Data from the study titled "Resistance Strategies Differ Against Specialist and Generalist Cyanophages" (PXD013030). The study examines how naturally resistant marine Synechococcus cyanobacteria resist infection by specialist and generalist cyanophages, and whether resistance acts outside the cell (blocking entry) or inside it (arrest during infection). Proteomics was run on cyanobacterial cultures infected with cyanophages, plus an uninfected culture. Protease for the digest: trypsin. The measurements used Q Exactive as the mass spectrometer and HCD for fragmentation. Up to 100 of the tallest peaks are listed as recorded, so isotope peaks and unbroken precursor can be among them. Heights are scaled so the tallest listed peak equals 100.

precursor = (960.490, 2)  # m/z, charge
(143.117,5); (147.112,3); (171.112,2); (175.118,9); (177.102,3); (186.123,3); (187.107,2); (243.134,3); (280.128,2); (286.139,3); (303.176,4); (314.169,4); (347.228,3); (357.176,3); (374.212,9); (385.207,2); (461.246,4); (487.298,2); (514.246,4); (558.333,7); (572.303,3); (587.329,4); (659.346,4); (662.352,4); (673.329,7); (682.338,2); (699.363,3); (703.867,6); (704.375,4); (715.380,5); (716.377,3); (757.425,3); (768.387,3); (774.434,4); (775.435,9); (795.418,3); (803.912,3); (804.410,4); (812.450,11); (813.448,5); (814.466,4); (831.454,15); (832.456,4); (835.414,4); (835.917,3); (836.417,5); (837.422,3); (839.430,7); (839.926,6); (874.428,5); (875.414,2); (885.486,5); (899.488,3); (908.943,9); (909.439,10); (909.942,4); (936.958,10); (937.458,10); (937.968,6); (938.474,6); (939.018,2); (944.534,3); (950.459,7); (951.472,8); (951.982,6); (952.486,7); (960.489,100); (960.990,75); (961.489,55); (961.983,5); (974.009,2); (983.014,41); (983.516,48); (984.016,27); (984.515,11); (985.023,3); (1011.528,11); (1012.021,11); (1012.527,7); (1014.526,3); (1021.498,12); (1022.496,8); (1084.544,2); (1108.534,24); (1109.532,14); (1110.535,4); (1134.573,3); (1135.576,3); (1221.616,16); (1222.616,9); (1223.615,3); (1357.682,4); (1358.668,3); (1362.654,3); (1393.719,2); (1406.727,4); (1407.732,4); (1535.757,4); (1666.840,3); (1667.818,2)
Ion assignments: {"175.118": "y1 +R", "303.176": "y2 +Q", "374.212": "y3 +A", "487.298": "y4 +I", "558.333": "y5 +A", "836.417": "y7 +YD", "950.459": "y8 +N", "1021.498": "y9 +A", "1108.534": "y10 +S", "1221.616": "y11 +L", "1406.727": "y12 +K[Carbamidomethyl]", "703.867": "y12++", "1535.757": "y13 +E", "768.387": "y13++", "803.912": "y14++ +A", "839.430": "y15++ +A", "243.134": "b2 +LE", "314.169": "b3 +A", "385.207": "b4 +A", "514.246": "b5 +E", "699.363": "b6 +K[Carbamidomethyl]", "812.450": "b7 +L", "899.488": "b8 +S", "1084.544": "b10 +AN", "1362.654": "b12 +YD", "682.338": "b6-NH3", "795.418": "b7-NH3", "951.472": "precursor-H2O++", "960.489": "precursor++", "704.375": "y12++ isotope", "804.410": "y14++ isotope", "813.448": "b7 isotope", "837.422": "y7 isotope", "839.926": "y15++ isotope", "951.982": "precursor-H2O++ isotope", "952.486": "precursor-H2O++ 2nd isotope", "960.990": "precursor++ isotope", "961.489": "precursor++ 2nd isotope", "961.983": "precursor++ 3rd isotope", "1022.496": "y9 isotope", "1109.532": "y10 isotope", "1110.535": "y10 2nd isotope", "1222.616": "y11 isotope", "1223.615": "y11 2nd isotope", "1407.732": "y12 isotope"}
Match: LEAAEK[Carbamidomethyl]LSANYDAIAQR (90%)
PTMs: carbamidomethylation on K6 | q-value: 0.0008 | Precursor neutral mass: 1918.965 Da | Stretches of unproven order: L1-E2, Y11-D12